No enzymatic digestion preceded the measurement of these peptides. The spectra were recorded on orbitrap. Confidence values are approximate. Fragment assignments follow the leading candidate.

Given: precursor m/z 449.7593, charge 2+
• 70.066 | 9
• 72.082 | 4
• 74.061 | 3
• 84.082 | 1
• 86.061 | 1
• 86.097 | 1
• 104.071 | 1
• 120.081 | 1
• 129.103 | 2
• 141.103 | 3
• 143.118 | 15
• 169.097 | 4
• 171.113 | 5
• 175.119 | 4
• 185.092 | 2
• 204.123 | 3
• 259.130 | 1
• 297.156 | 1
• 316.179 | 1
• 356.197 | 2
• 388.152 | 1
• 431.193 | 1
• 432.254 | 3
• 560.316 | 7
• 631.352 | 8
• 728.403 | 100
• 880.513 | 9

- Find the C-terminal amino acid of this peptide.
  R = arginine.

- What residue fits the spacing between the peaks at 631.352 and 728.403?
  The peaks are 97.051 apart, matching proline (P) with residue mass 97.053.

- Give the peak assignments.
  175.119: y1 +R
432.254: y3 +KE
560.316: y4 +Q
631.352: y5 +A
316.179: y5++
728.403: y6 +P
171.113: b2 +AV
356.197: y6-NH3++
143.118: a2
141.103: internal PA-CO
169.097: internal PA
297.156: internal PAQ
70.066: immonium P
72.082: immonium V
84.082: immonium K-NH3

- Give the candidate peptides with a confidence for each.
  AVPAQKER, near certain, 98%

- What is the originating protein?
  A-kinase anchor protein 12 (AKAP12, Q02952), residues 1213 to 1220.

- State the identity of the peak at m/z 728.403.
  The ion y6 gives the peak at m/z 728.403; it corresponds to the last 6 residues (PAQKER), charge 1+.